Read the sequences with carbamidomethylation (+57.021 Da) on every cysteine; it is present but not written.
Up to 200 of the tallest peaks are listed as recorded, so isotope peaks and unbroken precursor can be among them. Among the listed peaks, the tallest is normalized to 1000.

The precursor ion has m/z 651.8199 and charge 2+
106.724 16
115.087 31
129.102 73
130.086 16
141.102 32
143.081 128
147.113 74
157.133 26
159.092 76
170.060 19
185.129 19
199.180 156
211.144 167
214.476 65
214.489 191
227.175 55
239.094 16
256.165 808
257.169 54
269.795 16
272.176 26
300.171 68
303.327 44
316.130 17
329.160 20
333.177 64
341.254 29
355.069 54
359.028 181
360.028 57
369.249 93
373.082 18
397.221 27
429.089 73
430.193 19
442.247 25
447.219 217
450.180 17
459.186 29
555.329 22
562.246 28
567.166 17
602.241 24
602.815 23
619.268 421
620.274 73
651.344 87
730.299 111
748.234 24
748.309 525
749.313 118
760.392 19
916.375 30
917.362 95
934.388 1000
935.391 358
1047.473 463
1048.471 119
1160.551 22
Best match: AAIIWEGDNGEK
Estimated probability: 99%
Modifications: none | Calculated monoisotopic mass: 1301.6252 Da | Mass error: +0.1 ppm | Share of listed intensity explained: 82% | Cleavages seen: 9 of 11 | Protein: Acetyl-coenzyme A synthetase (acsA, B9L9V3) | Residues: 91-102 | Observed mass: 1301.625 Da | Residues whose order the peaks leave open: G10-E11
Annotated peaks: 934.388: y8, 256.165: b3, 748.309: y7, 1047.473: y9, 619.268: y6, 935.391: y8 iso1, 447.219: y4, 199.180: int(II-CO), 143.081: b2, 1048.471: y9 iso1, 749.313: y7 iso1, 730.299: y7-H2O, 917.362: y8-NH3, 369.249: b4, 159.092: immonium W, 147.113: y1, 129.102: y1-H2O, 620.274: y6 iso1, 300.171: int(IW), 333.177: y3, 227.175: int(II), 257.169: b3 iso1, 115.087: a2, 916.375: y8-H2O, 341.254: a4, 459.186: y8-NH3^2, 562.246: y5, 272.176: int(IW-CO), 157.133: int(AI-CO), 602.241: y6-NH3, 555.329: b5, 1160.551: y10, 185.129: int(AI), 430.193: y4-NH3, 316.130: int(WE), 130.086: y1-NH3

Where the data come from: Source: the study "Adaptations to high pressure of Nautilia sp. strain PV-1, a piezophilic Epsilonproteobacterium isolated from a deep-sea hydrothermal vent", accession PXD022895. Source organism: Nautilia sp. PV-1. Conditions of this sample: strain: PV-1; material: cells; genome: NZ_CP026530. Digestion was done with trypsin. Instrument | Q Exactive HF.